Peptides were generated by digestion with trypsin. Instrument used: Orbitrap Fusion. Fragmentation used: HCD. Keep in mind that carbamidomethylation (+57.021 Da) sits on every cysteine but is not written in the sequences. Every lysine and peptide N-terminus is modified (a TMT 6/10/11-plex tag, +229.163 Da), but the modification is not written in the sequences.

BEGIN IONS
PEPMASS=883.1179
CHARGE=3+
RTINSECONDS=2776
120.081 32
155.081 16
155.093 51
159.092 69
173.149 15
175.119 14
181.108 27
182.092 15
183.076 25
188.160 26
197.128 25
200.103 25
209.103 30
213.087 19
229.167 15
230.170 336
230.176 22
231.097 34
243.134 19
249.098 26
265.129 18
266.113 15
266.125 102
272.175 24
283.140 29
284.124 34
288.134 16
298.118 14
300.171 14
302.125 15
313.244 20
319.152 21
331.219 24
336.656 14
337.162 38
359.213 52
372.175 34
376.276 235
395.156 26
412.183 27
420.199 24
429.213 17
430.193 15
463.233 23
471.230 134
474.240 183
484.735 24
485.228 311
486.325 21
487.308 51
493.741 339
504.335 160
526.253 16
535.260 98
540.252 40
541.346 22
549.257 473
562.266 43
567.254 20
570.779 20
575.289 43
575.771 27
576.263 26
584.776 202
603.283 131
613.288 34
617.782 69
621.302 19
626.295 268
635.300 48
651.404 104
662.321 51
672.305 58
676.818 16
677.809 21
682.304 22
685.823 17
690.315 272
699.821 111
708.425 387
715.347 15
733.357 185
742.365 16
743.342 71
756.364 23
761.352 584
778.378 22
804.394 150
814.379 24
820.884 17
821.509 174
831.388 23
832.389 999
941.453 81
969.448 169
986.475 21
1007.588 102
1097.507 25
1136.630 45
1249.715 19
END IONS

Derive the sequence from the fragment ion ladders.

A neutral mass of 2646.332 Da follows from the precursor at m/z 883.1179 with charge 3+.

y ladder (C-terminus first), start = water + proton (19.018):
y1 376.276: +357.258 = K(+229.16)
y2 504.335: +128.059 = Q
y3 651.404: +147.069 = F
y4 708.425: +57.021 = G
y5 821.509: +113.084 = L/I
y6 1007.588: +186.079 = W
y7 1136.630: +129.042 = E
y8 1249.715: +113.085 = L/I
Gap from the last y ion to MH+: 1397.62 = residues left unassigned

b fragments, read from the N-terminus, starting with one proton (1.007):
b1 359.213: +358.206 = E with the terminal +229.16
b2 474.240: +115.027 = D
b3 603.283: +129.043 = E
b4 690.315: +87.032 = S
b5 761.352: +71.037 = A
b6 832.389: +71.037 = A
b7 969.448: +137.059 = H
b8 1097.507: +128.059 = Q

Between the cleavages of b 1097.507 and y 1249.715, by the precursor mass: 301.12 = a gap that fits D + W (order open)

Combined: EDESAAHQ[gap 301.12]LEWLGFQK. These steps give only the mass of each gap. Read L as L or I.

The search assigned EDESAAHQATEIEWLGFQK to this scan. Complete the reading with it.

ATE accounts for the 301.12 gap (calc. 301.127).
The whole peptide comes to 2646.333 Da, against 2646.332 measured.

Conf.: 99%
Identified fragments: b_6 832.389, b_5 761.352, b_8++ 549.257, y_4 708.425, whole tag 230.170, b_7++ 485.228, b_4 690.315, b_10-H2O++ 626.295, y_1 376.276, b_9++ 584.776, a_5 733.357, b_2 474.240, y_5 821.509, b_7 969.448, y_2 504.335, a_6 804.394, b_3 603.283, b_11++ 699.821, y_3 651.404, int(HQ) 266.125, y_6 1007.588, a_7 941.453, b_5-H2O 743.342, Imm-W 159.092, b_4-H2O 672.305, b_1 359.213, y_2-NH3 487.308, a_4 662.321, b_10++ 635.300, y_7 1136.630, a_3 575.289, b_8-H2O++ 540.252, int(AHQ) 337.162, int(TE) 231.097, int(EIE) 372.175, Imm-F 120.081, int(AH) 209.103, b_9-H2O++ 575.771, int(AH-CO) 181.108, b_9-NH3++ 576.263, int(QA) 200.103, b_8 1097.507, int(WL-CO) 272.175, b_6-H2O 814.379, a_1 331.219, b_12++ 756.364, y_2-H2O 486.325, y_8 1249.715, int(TE-H2O) 213.087, int(EI) 243.134, int(IEW) 429.213, b_13++ 820.884, int(QATE) 430.193, int(WL) 300.171